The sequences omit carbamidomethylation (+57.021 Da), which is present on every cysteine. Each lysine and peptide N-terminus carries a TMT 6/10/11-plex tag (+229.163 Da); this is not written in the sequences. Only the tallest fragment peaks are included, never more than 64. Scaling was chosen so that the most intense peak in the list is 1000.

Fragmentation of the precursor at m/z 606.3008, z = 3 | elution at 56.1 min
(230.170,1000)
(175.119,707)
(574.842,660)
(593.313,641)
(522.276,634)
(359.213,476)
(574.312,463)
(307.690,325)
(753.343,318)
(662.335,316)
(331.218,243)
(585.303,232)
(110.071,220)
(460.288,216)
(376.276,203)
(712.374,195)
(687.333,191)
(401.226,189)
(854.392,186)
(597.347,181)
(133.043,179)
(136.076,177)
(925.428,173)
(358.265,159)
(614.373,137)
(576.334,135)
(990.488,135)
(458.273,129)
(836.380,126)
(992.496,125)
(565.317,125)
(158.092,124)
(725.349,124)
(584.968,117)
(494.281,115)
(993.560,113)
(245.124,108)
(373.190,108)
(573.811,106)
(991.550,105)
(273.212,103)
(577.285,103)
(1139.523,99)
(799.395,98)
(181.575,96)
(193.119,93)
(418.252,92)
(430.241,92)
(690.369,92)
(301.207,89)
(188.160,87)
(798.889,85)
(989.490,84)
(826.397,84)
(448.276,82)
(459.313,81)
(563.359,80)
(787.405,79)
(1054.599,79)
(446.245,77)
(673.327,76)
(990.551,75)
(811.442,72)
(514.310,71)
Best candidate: EYACTAVDM[Oxidation]ISRR
Probability: 99%
Lower-ranked matches: none in contention
Error: -0.3 ppm
Intensity explained: 52%
Bond coverage: 10 of 12
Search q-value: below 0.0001
Protein: Glycerol-3-phosphate dehydrogenase, mitochondrial (Gpd2, Q64521)
Taxon: Mus musculus
Observed mass: 1815.881 Da
Order not shown by the fragments: V7-D8, M9-I10
Matched peaks:
(230.170,1000) = whole tag
(175.119,707) = y1
(574.842,660) = none
(593.313,641) = b3
(522.276,634) = b2
(359.213,476) = b1
(574.312,463) = none
(307.690,325) = none
(753.343,318) = b4
(662.335,316) = none
(331.218,243) = y2
(585.303,232) = precursor-CH4SO+++ 13C
(110.071,220) = none
(460.288,216) = none
(376.276,203) = none
(712.374,195) = none
(687.333,191) = none
(401.226,189) = y3-NH3
(854.392,186) = b5
(597.347,181) = none
(133.043,179) = immonium C(cam)
(136.076,177) = immonium Y
(925.428,173) = b6
(358.265,159) = none
(614.373,137) = y5-CH4SO
(576.334,135) = none
(990.488,135) = none
(458.273,129) = none
(836.380,126) = b5-H2O
(992.496,125) = none
(565.317,125) = a3
(158.092,124) = y1-NH3
(725.349,124) = a4
(584.968,117) = precursor-CH4SO+++
(494.281,115) = a2
(993.560,113) = none
(245.124,108) = none
(373.190,108) = none
(573.811,106) = none
(991.550,105) = none
(273.212,103) = none
(577.285,103) = none
(1139.523,99) = b8
(799.395,98) = none
(181.575,96) = none
(193.119,93) = none
(418.252,92) = y3
(430.241,92) = none
(690.369,92) = none
(301.207,89) = none
(188.160,87) = none
(798.889,85) = none
(989.490,84) = none
(826.397,84) = a5
(448.276,82) = none
(459.313,81) = none
(563.359,80) = none
(787.405,79) = none
(1054.599,79) = none
(446.245,77) = none
(673.327,76) = none
(990.551,75) = none
(811.442,72) = none
(514.310,71) = y4-NH3

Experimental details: The sample analysed here came from Mus musculus. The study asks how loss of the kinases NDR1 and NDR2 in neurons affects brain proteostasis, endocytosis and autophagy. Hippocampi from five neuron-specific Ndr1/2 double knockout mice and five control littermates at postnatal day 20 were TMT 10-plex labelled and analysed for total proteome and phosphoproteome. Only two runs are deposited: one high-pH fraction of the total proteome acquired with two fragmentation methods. The peptides result from digestion with trypsin. Fragmentation was carried out by HCD, with Orbitrap Eclipse as the instrument.